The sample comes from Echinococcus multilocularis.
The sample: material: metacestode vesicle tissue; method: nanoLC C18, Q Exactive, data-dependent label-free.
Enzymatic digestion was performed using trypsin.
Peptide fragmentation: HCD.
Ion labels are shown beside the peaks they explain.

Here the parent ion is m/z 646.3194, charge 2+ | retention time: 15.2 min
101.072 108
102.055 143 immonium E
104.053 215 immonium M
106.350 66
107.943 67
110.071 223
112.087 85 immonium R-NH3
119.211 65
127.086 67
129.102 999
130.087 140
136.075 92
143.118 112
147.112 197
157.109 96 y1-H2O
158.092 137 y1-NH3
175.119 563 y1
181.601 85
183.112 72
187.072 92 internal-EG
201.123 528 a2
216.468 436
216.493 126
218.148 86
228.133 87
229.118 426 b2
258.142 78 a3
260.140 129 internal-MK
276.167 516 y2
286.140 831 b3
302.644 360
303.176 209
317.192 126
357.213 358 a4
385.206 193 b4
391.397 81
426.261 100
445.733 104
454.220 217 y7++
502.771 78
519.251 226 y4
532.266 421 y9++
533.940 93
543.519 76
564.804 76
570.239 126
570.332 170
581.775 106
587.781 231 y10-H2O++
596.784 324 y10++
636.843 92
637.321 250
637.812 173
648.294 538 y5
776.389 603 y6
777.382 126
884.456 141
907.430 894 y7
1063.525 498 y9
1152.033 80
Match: VEGVMKENETR, 99%
Modified residues: none | Elemental formula: C52H90N16O20S | Calculated mass: 1290.6238 Da | Precursor mass error: +0.3 ppm | Bonds covered: 9 of 10 | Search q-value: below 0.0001 | Source protein: Tubulin--tyrosine ligase-like protein 9 (EmuJ_001013400, A0A068YGG9) | Location: 446-456